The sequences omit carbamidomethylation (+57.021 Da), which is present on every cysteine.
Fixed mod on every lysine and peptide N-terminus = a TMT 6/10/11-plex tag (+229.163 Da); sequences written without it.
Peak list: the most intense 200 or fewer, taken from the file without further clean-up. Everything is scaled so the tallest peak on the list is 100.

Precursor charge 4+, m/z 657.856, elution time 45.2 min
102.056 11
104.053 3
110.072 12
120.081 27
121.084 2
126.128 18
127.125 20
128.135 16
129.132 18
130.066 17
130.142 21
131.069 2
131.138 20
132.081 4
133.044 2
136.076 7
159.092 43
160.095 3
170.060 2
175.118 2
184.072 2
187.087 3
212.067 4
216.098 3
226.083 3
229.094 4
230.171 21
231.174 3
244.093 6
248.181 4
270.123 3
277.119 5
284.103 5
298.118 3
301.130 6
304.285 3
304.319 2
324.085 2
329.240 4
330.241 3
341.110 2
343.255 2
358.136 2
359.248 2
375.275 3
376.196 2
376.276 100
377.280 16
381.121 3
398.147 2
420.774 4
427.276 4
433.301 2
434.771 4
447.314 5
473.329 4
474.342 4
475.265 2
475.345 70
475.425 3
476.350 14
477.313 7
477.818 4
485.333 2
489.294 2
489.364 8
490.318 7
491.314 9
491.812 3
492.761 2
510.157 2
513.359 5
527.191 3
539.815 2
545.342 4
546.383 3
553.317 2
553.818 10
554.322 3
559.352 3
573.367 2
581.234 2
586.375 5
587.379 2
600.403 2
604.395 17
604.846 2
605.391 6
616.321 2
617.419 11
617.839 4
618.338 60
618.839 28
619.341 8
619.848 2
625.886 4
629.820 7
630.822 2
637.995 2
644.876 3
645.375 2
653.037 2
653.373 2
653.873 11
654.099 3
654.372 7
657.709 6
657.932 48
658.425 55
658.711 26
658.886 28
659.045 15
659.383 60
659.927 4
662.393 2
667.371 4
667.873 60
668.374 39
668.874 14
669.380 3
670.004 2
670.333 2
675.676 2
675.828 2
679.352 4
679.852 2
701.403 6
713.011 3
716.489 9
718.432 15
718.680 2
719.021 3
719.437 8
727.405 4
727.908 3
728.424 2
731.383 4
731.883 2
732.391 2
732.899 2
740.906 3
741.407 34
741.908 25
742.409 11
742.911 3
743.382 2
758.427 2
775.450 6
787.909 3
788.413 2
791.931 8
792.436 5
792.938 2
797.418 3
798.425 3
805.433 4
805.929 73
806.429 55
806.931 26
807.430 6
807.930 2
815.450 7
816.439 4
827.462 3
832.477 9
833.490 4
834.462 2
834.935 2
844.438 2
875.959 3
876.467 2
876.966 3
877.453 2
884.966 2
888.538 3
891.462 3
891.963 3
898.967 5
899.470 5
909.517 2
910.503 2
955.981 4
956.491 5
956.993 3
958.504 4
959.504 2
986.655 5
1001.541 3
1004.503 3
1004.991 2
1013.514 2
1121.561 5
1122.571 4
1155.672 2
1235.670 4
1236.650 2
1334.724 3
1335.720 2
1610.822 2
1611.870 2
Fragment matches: 376.276 (y_1), 475.345 (y_2), 718.432 (y_4), 832.477 (y_5), 489.294 (b_4^2), 553.818 (b_5^2), 1235.670 (b_6), 618.338 (b_6^2), 667.873 (b_7^2), 741.407 (b_8^2), 805.929 (b_9^2), 898.967 (b_10^2), 955.981 (b_11^2), 359.248 (y_1-NH3), 586.375 (y_3-H2O), 701.403 (y_4-NH3), 815.450 (y_5-NH3), 716.489 (b_2-H2O), 732.899 (b_8-NH3^2), 797.418 (b_9-NH3^2), 1004.503 (b_12-NH3^2), 216.098 (NE-CO internal), 226.083 (NE-H2O internal), 229.094 (NN internal), 244.093 (NE internal), 277.119 (FE internal), 301.130 (WN internal), 358.136 (NNE internal), 102.056 (imm E), 120.081 (imm F), 159.092 (imm W), 230.171 (intact tag), 126.128 (reporter), 127.125 (reporter), 128.135 (reporter), 129.132 (reporter), 130.142 (reporter), 131.138 (reporter), 121.084 (imm F M+1), 160.095 (imm W M+1), 231.174 (intact tag M+1), 377.280 (y_1 M+1), 476.350 (y_2 M+1), 554.322 (b_5^2 M+1), 587.379 (y_3-H2O M+1), 618.839 (b_6^2 M+1), 619.341 (b_6^2 M+2), 619.848 (b_6^2 M+3), 668.374 (b_7^2 M+1), 668.874 (b_7^2 M+2), 669.380 (b_7^2 M+3), 719.437 (y_4 M+1), 741.908 (b_8^2 M+1), 742.409 (b_8^2 M+2), 742.911 (b_8^2 M+3), 806.429 (b_9^2 M+1), 806.931 (b_9^2 M+2), 807.430 (b_9^2 M+3), 899.470 (b_10^2 M+1), 956.491 (b_11^2 M+1), 956.993 (b_11^2 M+2)
Shortlist:
* FKNEEEVFEWNNEVK [99%]
PTMs: only the fixed ones; Calculated monoisotopic mass: 2627.3840 Da; Cleavages seen: 10 of 14; Organism: Rattus norvegicus; Stretches of unproven order: F1-E4, N12-E13
Probable co-eluting peptide: GLLPGCMYHVQLK, 3+, precursor 658.71. Ions: 489.364 (y_2), 513.359 (b_3), 617.419 (y_3), 827.462 (b_6), 958.504 (b_7)

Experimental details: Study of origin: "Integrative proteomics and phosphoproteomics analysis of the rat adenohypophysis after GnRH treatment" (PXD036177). The origin of the sample is Rattus norvegicus. Sample conditions: material: adenohypophysis; multiplexed conditions: negative control and GnRH (gonadorelin) treated. Proteolytic enzyme: trypsin. Instrument: Q Exactive HF; fragmentation: HCD.